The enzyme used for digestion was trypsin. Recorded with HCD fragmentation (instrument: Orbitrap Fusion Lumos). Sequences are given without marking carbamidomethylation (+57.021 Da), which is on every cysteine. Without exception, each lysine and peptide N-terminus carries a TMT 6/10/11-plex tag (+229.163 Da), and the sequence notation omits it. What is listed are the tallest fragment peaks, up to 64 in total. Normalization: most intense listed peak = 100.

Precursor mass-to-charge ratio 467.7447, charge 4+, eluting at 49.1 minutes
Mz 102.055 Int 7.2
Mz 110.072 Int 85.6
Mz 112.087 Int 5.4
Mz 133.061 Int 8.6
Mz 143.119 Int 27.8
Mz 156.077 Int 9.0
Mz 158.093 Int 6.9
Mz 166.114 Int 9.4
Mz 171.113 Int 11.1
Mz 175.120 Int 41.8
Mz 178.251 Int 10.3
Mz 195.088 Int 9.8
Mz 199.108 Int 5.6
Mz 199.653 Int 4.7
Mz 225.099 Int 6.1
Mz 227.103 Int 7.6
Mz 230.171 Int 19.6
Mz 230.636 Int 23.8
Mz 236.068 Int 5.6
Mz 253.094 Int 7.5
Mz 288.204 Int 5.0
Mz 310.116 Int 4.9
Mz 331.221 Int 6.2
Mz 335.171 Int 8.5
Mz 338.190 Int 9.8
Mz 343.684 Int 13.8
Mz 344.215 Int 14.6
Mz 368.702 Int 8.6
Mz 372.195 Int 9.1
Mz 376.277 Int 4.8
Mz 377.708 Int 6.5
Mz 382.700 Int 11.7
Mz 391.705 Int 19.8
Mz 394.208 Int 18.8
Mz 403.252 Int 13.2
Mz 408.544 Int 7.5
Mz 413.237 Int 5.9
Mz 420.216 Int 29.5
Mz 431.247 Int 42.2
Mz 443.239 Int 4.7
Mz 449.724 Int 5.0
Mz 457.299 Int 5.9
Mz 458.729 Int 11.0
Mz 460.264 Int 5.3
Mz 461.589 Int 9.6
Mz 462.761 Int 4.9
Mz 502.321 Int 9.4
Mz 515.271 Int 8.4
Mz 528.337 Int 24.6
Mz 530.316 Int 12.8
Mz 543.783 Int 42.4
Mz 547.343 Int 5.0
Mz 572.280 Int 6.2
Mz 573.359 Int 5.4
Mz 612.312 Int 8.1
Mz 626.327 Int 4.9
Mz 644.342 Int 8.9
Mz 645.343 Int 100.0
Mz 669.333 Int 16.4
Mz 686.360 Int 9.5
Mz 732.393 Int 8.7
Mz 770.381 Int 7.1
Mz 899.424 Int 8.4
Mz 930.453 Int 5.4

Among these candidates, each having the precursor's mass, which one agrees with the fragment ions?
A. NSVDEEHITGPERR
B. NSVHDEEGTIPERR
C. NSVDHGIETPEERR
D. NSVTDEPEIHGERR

The peptide is NSVDHGIETPEERR (C). Looking at matched b and y ions, we get 11 for A, 10 for B, 19 for C and 8 for D.

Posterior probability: 0.99
Interpreted peaks: 102.055: E immonium, 110.072: H immonium, 112.087: R-17 immonium, 143.119: internal GI-28, 158.093: y1-17, 166.114: y2^2, 171.113: internal GI, 175.120: y1, 195.088: internal HG, 199.108: internal TP, 225.099: internal DH-28, 227.103: internal PE, 230.171: cleaved tag, 230.636: y3^2, 253.094: internal DH, 310.116: internal DHG, 331.221: y2, 335.171: y5-17^2, 343.684: y5^2, 344.215: b1, 382.700: b5-18^2, 391.705: b5^2, 394.208: y6^2, 403.252: a2, 408.544: y10^3, 413.237: b2-18, 420.216: b6^2, 431.247: b2, 443.239: y3-17, 449.724: y7-18^2, 458.729: y7^2, 460.264: y3, 502.321: a3, 515.271: y8^2, 530.316: b3, 543.783: y9^2, 572.280: y4-17, 612.312: y10^2, 645.343: b4, 669.333: y5-17, 686.360: y5, 770.381: y6-17, 899.424: y7-17